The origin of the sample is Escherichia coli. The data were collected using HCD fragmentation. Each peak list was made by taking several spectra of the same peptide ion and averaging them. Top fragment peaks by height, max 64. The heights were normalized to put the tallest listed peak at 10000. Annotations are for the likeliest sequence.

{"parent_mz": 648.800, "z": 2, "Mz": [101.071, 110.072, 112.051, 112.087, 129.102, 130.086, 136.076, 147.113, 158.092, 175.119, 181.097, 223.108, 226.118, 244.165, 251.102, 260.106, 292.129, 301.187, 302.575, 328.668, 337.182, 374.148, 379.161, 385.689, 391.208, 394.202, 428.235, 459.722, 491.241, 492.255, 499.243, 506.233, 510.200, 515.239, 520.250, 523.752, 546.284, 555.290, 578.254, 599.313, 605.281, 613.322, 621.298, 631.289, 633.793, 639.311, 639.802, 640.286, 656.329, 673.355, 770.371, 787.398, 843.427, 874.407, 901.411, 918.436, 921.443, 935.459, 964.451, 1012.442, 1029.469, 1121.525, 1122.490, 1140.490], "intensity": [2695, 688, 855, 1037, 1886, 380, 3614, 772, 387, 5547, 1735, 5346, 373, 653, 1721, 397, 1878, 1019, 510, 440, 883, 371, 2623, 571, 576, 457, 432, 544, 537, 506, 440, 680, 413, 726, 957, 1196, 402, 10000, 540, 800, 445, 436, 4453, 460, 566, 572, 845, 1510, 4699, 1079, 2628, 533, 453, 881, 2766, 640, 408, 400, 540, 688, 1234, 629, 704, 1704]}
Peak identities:
  175.12 y1 +R
  673.36 y5
  337.18 y5²⁺
  787.40 y6 +N
  394.20 y6²⁺
  918.44 y7 +M
  459.72 y7²⁺
  523.75 y8²⁺ +Q
  605.28 y9²⁺ +Y
  251.10 b2 +SY
  379.16 b3 +Q
  510.20 b4 +M
  1122.49 b9
  158.09 y1-NH3
  428.24 y3-NH3
  656.33 y5-NH3
  328.67 y5-NH3²⁺
  770.37 y6-NH3
  385.69 y6-NH3²⁺
  901.41 y7-NH3
  1029.47 y8-NH3
  515.24 y8-NH3²⁺
  223.11 a2
  640.29 precursor-NH3²⁺
  260.11 QM internal
  292.13 YQ internal
  374.15 QMN internal
  499.24 PMNR internal
  101.07 imm(Q)
  112.09 imm(R-NH3)
  136.08 imm(Y)
Putative IDs:
- SYQMNPMNRR (near certain, 99%)
Intensity explained: 57%
Cleavages seen: 6 of 9
Protein: Delta-aminolevulinic acid dehydratase (hemB, P0ACB2)
Protein positions: 218-227